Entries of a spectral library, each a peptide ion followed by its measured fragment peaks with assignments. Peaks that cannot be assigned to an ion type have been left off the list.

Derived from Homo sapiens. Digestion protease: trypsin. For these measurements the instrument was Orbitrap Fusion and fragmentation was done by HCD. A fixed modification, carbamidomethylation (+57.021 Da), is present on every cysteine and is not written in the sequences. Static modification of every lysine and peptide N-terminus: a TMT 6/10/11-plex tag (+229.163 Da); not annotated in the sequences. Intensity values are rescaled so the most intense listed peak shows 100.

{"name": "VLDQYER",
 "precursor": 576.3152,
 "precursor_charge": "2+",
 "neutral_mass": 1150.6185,
 "data": [[136.075, 37, "immonium Y"], [158.092, 16, "y1-NH3"], [175.118, 100, "y1"], [230.169, 87, "intact tag"], [301.244, 15, "a1"], [329.239, 16, "b1"], [442.321, 10, "b2"], [557.348, 45, "b3"], [595.282, 42, "y4"], [685.406, 28, "b4"], [823.389, 12, "y6"]]}
Assignment confidence: 0.99